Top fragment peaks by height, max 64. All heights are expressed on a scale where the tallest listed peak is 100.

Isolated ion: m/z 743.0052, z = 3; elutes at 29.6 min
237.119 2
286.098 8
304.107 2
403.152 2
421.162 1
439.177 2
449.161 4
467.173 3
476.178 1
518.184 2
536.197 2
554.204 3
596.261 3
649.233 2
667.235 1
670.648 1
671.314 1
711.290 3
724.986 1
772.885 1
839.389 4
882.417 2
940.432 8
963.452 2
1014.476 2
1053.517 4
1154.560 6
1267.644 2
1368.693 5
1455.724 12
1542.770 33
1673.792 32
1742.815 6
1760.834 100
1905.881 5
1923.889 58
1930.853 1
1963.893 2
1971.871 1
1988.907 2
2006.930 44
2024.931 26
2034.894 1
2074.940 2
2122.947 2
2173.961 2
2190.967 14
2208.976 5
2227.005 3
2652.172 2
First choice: DSTYSESFKDAATEKFRSAS (90%)
Formula: C95H143N25O37
Mass error: -6.2 ppm
Explained intensity: 69%
From protein: Grainyhead-like protein 2 homolog (GRHL2, Q6ISB3)
Location: 213-232
Taxon: Homo sapiens
Precursor neutral mass: 2225.994 Da
Order taken from the database: D1-S2, S7-R17, S18-S20
Assignments:
237.119 2 ?
286.098 8 b3-H2O
304.107 2 b3
403.152 2 ?
421.162 1 ?
439.177 2 a4
449.161 4 b4-H2O
467.173 3 b4
476.178 1 ?
518.184 2 ?
536.197 2 b5-H2O
554.204 3 b5
596.261 3 ?
649.233 2 ?
667.235 1 ?
670.648 1 ?
671.314 1 ?
711.290 3 ?
724.986 1 ?
772.885 1 y14^2
839.389 4 ?
882.417 2 ?
940.432 8 ?
963.452 2 ?
1014.476 2 ?
1053.517 4 ?
1154.560 6 ?
1267.644 2 ?
1368.693 5 ?
1455.724 12 ?
1542.770 33 ?
1673.792 32 y15
1742.815 6 y16-H2O
1760.834 100 y16
1905.881 5 y17-H2O
1923.889 58 y17
1930.853 1 ?
1963.893 2 b17
1971.871 1 ?
1988.907 2 ?
2006.930 44 y18-H2O
2024.931 26 y18
2034.894 1 ?
2074.940 2 ?
2122.947 2 ?
2173.961 2 ?
2190.967 14 ?
2208.976 5 ?
2227.005 3 p
2652.172 2 ?

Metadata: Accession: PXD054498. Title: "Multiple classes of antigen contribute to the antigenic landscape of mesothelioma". The sample was taken from Homo sapiens. Enzyme: none (no digestion step). Source instrument: Bruker Daltonics timsTOF series.